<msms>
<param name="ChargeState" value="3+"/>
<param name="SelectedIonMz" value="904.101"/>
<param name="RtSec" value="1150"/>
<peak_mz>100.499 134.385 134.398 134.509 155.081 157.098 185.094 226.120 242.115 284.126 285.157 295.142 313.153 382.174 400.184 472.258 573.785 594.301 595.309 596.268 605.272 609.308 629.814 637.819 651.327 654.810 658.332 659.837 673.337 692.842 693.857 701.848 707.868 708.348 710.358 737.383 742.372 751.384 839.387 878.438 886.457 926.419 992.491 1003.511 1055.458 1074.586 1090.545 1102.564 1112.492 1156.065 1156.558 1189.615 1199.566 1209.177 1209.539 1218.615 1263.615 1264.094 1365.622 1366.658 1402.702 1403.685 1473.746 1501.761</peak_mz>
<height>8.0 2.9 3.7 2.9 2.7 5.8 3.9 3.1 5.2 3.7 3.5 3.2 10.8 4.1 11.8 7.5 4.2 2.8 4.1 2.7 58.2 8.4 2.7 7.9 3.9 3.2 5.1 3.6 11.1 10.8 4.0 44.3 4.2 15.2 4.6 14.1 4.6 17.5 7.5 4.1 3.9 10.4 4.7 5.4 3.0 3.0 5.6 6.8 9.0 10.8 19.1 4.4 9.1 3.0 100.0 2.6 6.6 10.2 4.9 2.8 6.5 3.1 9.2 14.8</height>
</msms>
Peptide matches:
#1 SPGASPGRPAGGPGAGAGVPGESMGGGFGASR, 99%
Modifications: none | Molecular formula: C112H176N38O39S | Calculated monoisotopic mass: 2709.2678 Da | Share of listed intensity explained: 79% | Bond coverage: 20 of 31 | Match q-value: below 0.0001 | Species: Acididesulfobacillus acetoxydans | Order not fixed by the main ion series: S1-P2, P6-R8, P9-A10, P13-G14, G27-R32
Assigned peaks:
int(PG)	155.081
a2	157.098
b2	185.094
int(PGA)	226.120
b3	242.115
int(PGE)	284.126
a4	285.157
b4-H2O	295.142
b4	313.153
b5-H2O	382.174
b5	400.184
b14(2+)	573.785
y6	594.301
y13-H2O(2+)	596.268
y13(2+)	605.272
b15(2+)	609.308
b16(2+)	637.819
y7	651.327
y14(2+)	654.810
b17(2+)	673.337
b18-H2O(2+)	692.842
b18(2+)	701.848
y8	708.348
b8	710.358
b19-H2O(2+)	742.372
b19(2+)	751.384
y9	839.387
b10	878.438
y10	926.419
b12	992.491
y11	1055.458
y12	1112.492
y27(2+)	1156.065
y27(2+) iso1	1156.558
y28(2+)	1199.566
y13	1209.539
y30(2+)	1263.615
y15	1365.622
b18	1402.702
b19	1501.761

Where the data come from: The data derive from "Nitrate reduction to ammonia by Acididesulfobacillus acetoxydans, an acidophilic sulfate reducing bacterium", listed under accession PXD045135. The origin of the sample is Acididesulfobacillus acetoxydans. Sample conditions: strain: DSM 29876; material: cells; medium: anoxic basal medium with glycerol and yeast extract; time: mid-exponential phase; treatment: sulfate as electron acceptor (20 mM sulfate). Enzyme: trypsin. Note that the data were acquired on Orbitrap Exploris 480 with HCD fragmentation.